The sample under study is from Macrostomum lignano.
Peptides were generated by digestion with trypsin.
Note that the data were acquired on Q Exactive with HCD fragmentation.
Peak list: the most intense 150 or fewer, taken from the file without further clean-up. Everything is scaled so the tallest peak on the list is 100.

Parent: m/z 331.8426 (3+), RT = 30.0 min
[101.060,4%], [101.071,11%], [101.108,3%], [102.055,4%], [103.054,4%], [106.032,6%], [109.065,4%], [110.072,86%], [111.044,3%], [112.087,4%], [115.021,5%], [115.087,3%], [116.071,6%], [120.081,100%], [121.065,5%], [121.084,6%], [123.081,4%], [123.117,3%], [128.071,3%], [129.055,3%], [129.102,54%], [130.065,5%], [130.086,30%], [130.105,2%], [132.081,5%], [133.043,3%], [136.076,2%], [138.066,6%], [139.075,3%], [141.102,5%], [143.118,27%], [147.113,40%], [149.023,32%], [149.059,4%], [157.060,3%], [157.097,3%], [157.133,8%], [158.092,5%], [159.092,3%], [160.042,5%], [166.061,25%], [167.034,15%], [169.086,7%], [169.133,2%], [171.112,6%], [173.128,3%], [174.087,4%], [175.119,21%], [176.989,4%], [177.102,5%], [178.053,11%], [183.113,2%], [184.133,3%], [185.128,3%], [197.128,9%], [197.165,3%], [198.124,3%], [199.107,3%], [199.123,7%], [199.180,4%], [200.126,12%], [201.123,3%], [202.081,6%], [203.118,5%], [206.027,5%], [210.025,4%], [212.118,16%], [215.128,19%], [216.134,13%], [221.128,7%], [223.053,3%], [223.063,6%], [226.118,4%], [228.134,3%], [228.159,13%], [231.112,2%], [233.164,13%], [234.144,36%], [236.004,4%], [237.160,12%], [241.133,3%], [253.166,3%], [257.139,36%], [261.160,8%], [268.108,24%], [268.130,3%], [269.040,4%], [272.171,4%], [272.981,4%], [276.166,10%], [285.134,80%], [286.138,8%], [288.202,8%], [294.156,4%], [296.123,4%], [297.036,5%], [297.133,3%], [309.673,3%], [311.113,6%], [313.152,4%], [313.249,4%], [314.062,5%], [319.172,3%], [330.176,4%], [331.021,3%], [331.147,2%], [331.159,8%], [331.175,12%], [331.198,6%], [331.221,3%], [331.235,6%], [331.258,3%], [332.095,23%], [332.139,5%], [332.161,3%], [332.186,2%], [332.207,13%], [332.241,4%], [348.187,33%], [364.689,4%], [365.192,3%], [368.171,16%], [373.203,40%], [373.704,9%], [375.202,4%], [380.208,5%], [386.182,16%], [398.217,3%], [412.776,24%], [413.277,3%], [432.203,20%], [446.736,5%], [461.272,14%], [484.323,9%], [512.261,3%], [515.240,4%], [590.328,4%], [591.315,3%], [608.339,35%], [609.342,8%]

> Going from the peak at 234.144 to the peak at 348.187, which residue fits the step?
A residue mass of 114.043, that of asparagine (N), matches the observed gap of 114.043.

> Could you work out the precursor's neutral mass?
The m/z less the proton mass (1.00728), all multiplied by 3, is 992.506 Da.

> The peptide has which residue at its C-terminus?
K, lysine.

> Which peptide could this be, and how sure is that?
{"TFHFLNSK": "high, 99%"}

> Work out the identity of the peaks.
101.108: imm. K
110.072: imm. H
120.081: imm. F
121.084: imm. F isotope
129.102: y1-H2O
130.086: y1-NH3
130.105: y1-H2O isotope
147.113: y1
216.134: y2-H2O
221.128: a2
231.112: b2-H2O
234.144: y2
330.176: y3-H2O
348.187: y3
364.689: y6-NH3^2+
365.192: y6-NH3^2+ isotope
368.171: b3-H2O
373.203: y6^2+
373.704: y6^2+ isotope
375.202: int. FLN
386.182: b3
398.217: int. HFL
432.203: int. FHF
446.736: y7^2+
461.272: y4
512.261: int. HFLN
515.240: b4-H2O
590.328: y5-H2O
591.315: y5-NH3
608.339: y5
609.342: y5 isotope

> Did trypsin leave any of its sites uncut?
Zero.

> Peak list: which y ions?
y1, y2, y3, y4, y5, y6 and y7.

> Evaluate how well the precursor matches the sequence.
The theoretical m/z is 331.8433, which gives an error of -2.0 ppm.

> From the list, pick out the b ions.
b3.